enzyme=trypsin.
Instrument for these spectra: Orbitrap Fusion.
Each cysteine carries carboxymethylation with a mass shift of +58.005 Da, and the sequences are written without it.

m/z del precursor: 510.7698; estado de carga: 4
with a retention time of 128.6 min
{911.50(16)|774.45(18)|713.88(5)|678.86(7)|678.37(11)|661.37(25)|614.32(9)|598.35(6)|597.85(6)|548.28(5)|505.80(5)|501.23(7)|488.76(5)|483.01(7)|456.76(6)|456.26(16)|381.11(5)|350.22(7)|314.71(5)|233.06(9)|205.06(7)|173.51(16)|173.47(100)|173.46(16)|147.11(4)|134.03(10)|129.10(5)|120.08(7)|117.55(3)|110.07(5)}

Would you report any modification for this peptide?
None.

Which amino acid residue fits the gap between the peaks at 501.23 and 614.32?
The interval measures 113.09 and matches leucine or isoleucine (L/I), residue mass 113.08.

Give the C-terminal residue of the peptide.
It is arginine (R).

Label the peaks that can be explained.
548.28 (y5) | 661.37 (y6) | 774.45 (y7) | 911.50 (y8) | 456.26 (y8²⁺) | 505.80 (y9²⁺) | 597.85 (y11²⁺) | 678.37 (y12²⁺) | 713.88 (y13²⁺) | 501.23 (b4) | 614.32 (b5) | 350.22 (int. LVH) | 110.07 (immonium H) | 598.35 (y11²⁺ M+1)

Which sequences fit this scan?
NKEELACALVHILQSTGR
Posterior probability: 99%
Next best: -

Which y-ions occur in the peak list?
y5, y6, y7, y8, y9, y11, y12 and y13.

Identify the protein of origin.
Ras GTPase-activating protein nGAP (RASAL2, Q9UJF2), residues 327 to 344.